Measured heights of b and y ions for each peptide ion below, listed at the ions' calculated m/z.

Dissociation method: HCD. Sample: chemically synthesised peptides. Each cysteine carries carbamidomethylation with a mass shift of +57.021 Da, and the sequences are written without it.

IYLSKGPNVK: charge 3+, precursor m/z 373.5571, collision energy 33
147.113(30) (y1+)
246.181(9) (y2+)
277.155(18) (b2+)
321.700(10) (y6++)
360.224(5) (y3+)
365.216(16) (y7++)
421.758(9) (y8++)
457.277(25) (y4+)
503.290(6) (y9++)
514.298(100) (y5+)
642.393(27) (y6+)
729.425(78) (y7+)
842.509(11) (y8+)

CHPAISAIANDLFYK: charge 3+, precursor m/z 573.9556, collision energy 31
147.113(10) (y1+)
298.097(31) (b2+)
310.176(26) (y2+)
333.655(4) (b6++)
369.174(11) (b7++)
395.150(2) (b3+)
425.716(4) (b8++)
457.245(24) (y3+)
466.187(19) (b4+)
570.329(16) (y4+)
575.769(2) (b11++)
579.271(24) (b5+)
666.303(17) (b6+)
685.356(15) (y5+)
737.340(78) (b7+)
799.398(57) (y6+)
850.424(23) (b8+)
870.436(100) (y7+)
983.520(15) (y8+)
1054.557(4) (y9+)
1141.589(2) (y10+)
1150.531(2) (b11+)

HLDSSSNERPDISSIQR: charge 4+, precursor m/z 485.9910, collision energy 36
175.119(58) (y1+)
208.634(4) (y3++)
251.150(92) (b2+)
252.150(13) (y4++)
303.178(63) (y2+)
366.177(29) (b3+)
416.262(50) (y3+)
453.209(18) (b4+)
503.294(95) (y4+)
513.734(3) (b9++)
536.299(5) (y9++)
540.241(6) (b5+)
590.326(60) (y5+)
600.820(12) (y10++)
619.773(100) (b11++)
657.842(20) (y11++)
676.315(11) (b12++)
701.358(14) (y12++)
788.390(3) (y14++)
915.489(11) (y8+)

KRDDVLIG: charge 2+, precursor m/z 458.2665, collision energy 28
189.123(24) (y2+)
307.666(4) (b5++)
364.208(34) (b6++)
420.751(17) (b7++)
515.257(7) (b4+)
614.326(17) (b5+)
727.410(100) (b6+)

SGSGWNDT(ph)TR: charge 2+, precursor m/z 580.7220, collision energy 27
145.061(28) (b2+)
175.119(20) (y1+)
232.093(20) (b3+)
276.167(31) (y2+)
289.114(14) (b4+)
436.669(11) (y6++)
457.181(23) (y3+)
475.194(25) (b5+)
508.695(22) (y8++)
572.208(37) (y4+)
686.250(100) (y5+)
872.330(42) (y6+)
929.351(45) (y7+)
1016.383(14) (y8+)

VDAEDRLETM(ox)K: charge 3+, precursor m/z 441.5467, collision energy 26
147.113(3) (y1+)
215.103(13) (b2+)
294.148(1) (y2+)
395.196(3) (y3+)
397.215(2) (y6++)
454.729(7) (y7++)
519.250(7) (y8++)
554.769(61) (y9++)
612.282(100) (y10++)

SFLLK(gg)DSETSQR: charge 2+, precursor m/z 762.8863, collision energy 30
175.119(9) (y1+)
235.108(60) (b2+)
303.178(9) (y2+)
348.192(56) (b3+)
390.210(10) (y3+)
461.276(7) (b4+)
491.257(16) (y4+)
532.752(27) (y8++)
589.294(36) (y9++)
620.300(10) (y5+)
645.836(23) (y10++)
703.414(7) (b5+)
707.332(39) (y6+)
719.370(2) (y11++)
818.441(3) (b6+)
822.359(100) (y7+)
1034.515(2) (b8+)
1064.497(81) (y8+)
1177.581(41) (y9+)
1290.665(13) (y10+)

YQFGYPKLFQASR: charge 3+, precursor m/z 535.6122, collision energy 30
175.119(3) (y1+)
262.151(2) (y2+)
292.129(33) (b2+)
333.188(5) (y3+)
425.251(5) (y7++)
439.198(2) (b3+)
461.247(8) (y4+)
473.777(73) (y8++)
555.309(11) (y9++)
583.819(23) (y10++)
608.315(20) (y5+)
657.354(100) (y11++)
721.399(31) (y6+)
849.494(8) (y7+)
946.547(31) (y8+)
1166.632(1) (y10+)

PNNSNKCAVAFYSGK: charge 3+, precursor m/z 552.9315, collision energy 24
147.113(5) (y1+)
204.134(6) (y2+)
212.103(22) (b2+)
291.166(13) (y3+)
301.153(2) (y5++)
326.146(7) (b3+)
328.162(2) (b6++)
336.671(4) (y6++)
386.205(4) (y7++)
408.177(21) (b7++)
413.178(5) (b4+)
421.724(1) (y8++)
443.695(36) (b8++)
454.230(18) (y4+)
493.230(30) (b9++)
501.739(18) (y9++)
527.221(11) (b5+)
528.748(18) (b10++)
565.787(6) (y10++)
601.298(38) (y5+)
622.808(7) (y11++)
655.316(16) (b6+)
666.324(13) (y12++)
672.335(100) (y6+)
683.814(2) (b12++)
723.346(49) (y13++)
727.330(2) (b13++)
771.404(40) (y7+)
780.367(54) (y14++)
815.346(1) (b7+)
842.441(26) (y8+)
886.384(6) (b8+)
985.452(3) (b9+)
1002.471(10) (y9+)